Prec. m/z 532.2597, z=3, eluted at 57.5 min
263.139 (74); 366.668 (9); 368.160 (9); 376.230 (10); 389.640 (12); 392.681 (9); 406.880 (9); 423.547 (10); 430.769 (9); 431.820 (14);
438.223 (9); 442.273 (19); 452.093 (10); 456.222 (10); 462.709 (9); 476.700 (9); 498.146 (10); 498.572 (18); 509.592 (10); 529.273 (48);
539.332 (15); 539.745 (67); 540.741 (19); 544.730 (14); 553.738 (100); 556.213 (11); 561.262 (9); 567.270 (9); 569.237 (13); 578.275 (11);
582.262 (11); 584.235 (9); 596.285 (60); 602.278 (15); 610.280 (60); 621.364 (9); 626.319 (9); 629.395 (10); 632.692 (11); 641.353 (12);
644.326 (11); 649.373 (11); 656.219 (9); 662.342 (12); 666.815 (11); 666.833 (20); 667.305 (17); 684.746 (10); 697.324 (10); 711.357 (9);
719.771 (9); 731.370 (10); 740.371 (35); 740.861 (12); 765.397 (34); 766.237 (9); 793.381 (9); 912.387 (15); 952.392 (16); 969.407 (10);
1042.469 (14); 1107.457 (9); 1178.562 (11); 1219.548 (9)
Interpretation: GPSSEAM[+15.9949]HVGHLIPF
Conf.: 0.25
Observed mass: 1593.757 Da
Assignments:
263.139 (74) (y2); 366.668 (9) (?); 368.160 (9) (?); 376.230 (10) (?); 389.640 (12) (?); 392.681 (9) (?); 406.880 (9) (?); 423.547 (10) (?); 430.769 (9) (?); 431.820 (14) (?);
438.223 (9) (?); 442.273 (19) (?); 452.093 (10) (?); 456.222 (10) (?); 462.709 (9) (?); 476.700 (9) (?); 498.146 (10) (?); 498.572 (18) (?); 509.592 (10) (?); 529.273 (48) (?);
539.332 (15) (?); 539.745 (67) (?); 540.741 (19) (?); 544.730 (14) (b11-18^2); 553.738 (100) (b11^2); 556.213 (11) (?); 561.262 (9) (?); 567.270 (9) (?); 569.237 (13) (?); 578.275 (11) (?);
582.262 (11) (?); 584.235 (9) (?); 596.285 (60) (?); 602.278 (15) (?); 610.280 (60) (b12^2); 621.364 (9) (?); 626.319 (9) (?); 629.395 (10) (?); 632.692 (11) (?); 641.353 (12) (?);
644.326 (11) (?); 649.373 (11) (?); 656.219 (9) (?); 662.342 (12) (?); 666.815 (11) (b13^2); 666.833 (20) (?); 667.305 (17) (?); 684.746 (10) (?); 697.324 (10) (?); 711.357 (9) (?);
719.771 (9) (?); 731.370 (10) (?); 740.371 (35) (?); 740.861 (12) (?); 765.397 (34) (?); 766.237 (9) (?); 793.381 (9) (?); 912.387 (15) (b9); 952.392 (16) (?); 969.407 (10) (b10);
1042.469 (14) (b11-64); 1107.457 (9) (?); 1178.562 (11) (?); 1219.548 (9) (b12)

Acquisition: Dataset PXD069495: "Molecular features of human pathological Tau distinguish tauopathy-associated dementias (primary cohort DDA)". Sample origin: Homo sapiens. Digestion protease: trypsin. Spectra were acquired on timsTOF Pro.